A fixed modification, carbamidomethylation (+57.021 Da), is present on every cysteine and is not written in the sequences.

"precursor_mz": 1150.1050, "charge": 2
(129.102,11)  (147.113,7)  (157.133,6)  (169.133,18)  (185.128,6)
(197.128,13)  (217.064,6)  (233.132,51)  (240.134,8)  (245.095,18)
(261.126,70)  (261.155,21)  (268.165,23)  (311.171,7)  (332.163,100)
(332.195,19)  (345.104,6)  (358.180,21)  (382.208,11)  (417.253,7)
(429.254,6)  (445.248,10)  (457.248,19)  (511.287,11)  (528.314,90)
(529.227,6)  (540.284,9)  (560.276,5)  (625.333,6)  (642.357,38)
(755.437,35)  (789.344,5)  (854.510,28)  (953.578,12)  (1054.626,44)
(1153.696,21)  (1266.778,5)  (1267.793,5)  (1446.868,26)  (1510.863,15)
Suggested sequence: M[Oxidation]IAIDDNPM[Oxidation]LVTVVLNPVANK (0.99)
Formula: C100H171N25O32S2 | Precursor error: -0.4 ppm | Backbone bonds with an ion: 16 of 20 | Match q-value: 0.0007 | From protein: Acylglycerol kinase, mitochondrial (LOC118265608, A0A2H1V0S5) | Residues: 58-78 | Species: Spodoptera frugiperda | Order not fixed by the main ion series: M1-I2, D6-N7, P8-M9, P17-V18
Assigned peaks: 332.163 (b3+); 528.314 (y5+); 261.126 (b2+); 233.132 (a2+); 1054.626 (y10+); 642.357 (y6+); 755.437 (y7+); 854.510 (y8+); 1446.868 (y14-CH4SO+); 268.165 (b3-CH4SO+); 358.180 (internal PM[Oxidation]L); 261.155 (y2+); 1153.696 (y11+); 332.195 (y3+); 457.248 (internal PM[Oxidation]LV); 245.095 (internal PM[Oxidation]); 1510.863 (y14+); 197.128 (b2-CH4SO+); 953.578 (y9+); 511.287 (y5-NH3+); 129.102 (y1-H2O+); 382.208 (internal NPVA); 445.248 (b4+); 311.171 (internal NPV); 417.253 (a4+); 147.113 (y1+); 625.333 (y6-NH3+); 185.128 (internal IA); 157.133 (internal IA-CO); 345.104 (internal DDN); 789.344 (b7+); 1266.778 (y12+); 560.276 (b5+)

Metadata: Organisms in this study: Spodoptera frugiperda and Trichoplusia ni. Experimental condition: strain: Sf21; material: cells; extract: tryptic peptides, high pH reversed-phase prefractionated; method: MaxQuant Andromeda peak list, HCD FTMS. Protein cleavage by trypsin. Fragment m/z values are singly charged equivalents where a charge could be assigned, and as recorded otherwise.